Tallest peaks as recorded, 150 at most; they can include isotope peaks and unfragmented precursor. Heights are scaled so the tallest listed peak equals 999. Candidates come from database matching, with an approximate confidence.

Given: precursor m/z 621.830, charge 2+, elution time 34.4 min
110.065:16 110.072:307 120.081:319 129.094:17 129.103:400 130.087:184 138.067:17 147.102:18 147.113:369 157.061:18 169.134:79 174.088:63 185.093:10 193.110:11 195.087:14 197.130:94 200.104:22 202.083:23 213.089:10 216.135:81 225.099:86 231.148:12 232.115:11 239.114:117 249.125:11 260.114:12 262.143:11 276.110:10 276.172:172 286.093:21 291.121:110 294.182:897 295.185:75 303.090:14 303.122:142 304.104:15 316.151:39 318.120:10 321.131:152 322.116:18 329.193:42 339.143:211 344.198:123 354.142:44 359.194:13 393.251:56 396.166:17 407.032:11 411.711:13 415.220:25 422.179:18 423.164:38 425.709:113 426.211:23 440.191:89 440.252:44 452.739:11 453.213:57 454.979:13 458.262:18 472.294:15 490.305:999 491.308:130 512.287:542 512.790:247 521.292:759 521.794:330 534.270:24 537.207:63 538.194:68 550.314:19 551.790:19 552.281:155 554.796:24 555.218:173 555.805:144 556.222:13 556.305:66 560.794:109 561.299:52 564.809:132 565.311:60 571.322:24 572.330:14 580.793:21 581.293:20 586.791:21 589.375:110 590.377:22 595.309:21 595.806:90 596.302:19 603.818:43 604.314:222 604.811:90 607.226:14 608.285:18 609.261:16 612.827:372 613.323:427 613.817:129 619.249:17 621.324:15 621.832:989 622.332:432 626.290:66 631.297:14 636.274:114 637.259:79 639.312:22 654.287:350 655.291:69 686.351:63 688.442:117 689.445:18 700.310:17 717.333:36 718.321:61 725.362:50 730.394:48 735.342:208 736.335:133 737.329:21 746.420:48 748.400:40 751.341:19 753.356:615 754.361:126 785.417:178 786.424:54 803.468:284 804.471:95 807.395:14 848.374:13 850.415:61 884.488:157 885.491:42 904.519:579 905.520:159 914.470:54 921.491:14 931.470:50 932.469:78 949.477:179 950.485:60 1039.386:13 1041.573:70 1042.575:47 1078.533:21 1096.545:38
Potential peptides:
  NSHTDVVPVFK | very high
Molecular formula: C56H87N15O17 | Intensity explained: 82% | Source protein: Aminoacylase-1 (ACY1, Q03154) | Protein's organism: Homo sapiens
Labelled peaks: 490.31 y4, 621.83 parent++, 294.18 y2, 521.29 y9++, 753.36 b7, 904.52 y8, 512.29 y9-H2O++, 622.33 parent++ M+1, 613.32 parent-NH3++, 129.10 y1-H2O, 612.83 parent-H2O++, 147.11 y1, 654.29 b6, 521.79 y9++ M+1, 120.08 imm. F, 110.07 imm. H, 803.47 y7, 512.79 y9-H2O++ M+1, 339.14 b3, 735.34 b7-H2O, 130.09 y1-NH3, 949.48 b9, 555.22 b5, 276.17 y2-H2O, 905.52 y8 M+1, 321.13 b3-H2O, 555.81 y10-H2O++, 736.34 b7-NH3, 564.81 y10++, 491.31 y4 M+1, 754.36 b7 M+1, 344.20 internal PVF, 688.44 y6, 239.11 internal HT, 636.27 b6-H2O, 425.71 b8++, 589.38 y5, 804.47 y7 M+1, 197.13 internal VP, 440.19 b4, 225.10 internal SH, 637.26 b6-NH3, 169.13 internal VP-CO, 295.19 y2 M+1, 1041.57 y9, 655.29 b6 M+1, 538.19 b5-NH3, 556.31 y10-H2O++ M+1, 626.29 a6, 174.09 a2, 537.21 b5-H2O, 850.42 b8, 950.49 b9 M+1, 565.31 y10++ M+1, 453.21 internal HTDV, 393.25 y3, 931.47 b9-H2O, 725.36 a7, 1042.58 y9 M+1, 354.14 internal HTD, 316.15 internal TDV, 423.16 b4-NH3, 1096.55 b10, 415.22 internal TDVV, 202.08 b2, 426.21 b8++ M+1, 590.38 y5 M+1, 1078.53 b10-H2O, 422.18 b4-H2O, 322.12 b3-NH3, 689.45 y6 M+1, 472.29 y4-H2O, 556.22 b5 M+1

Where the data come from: Species of origin: Homo sapiens. The spectra were recorded with HCD fragmentation.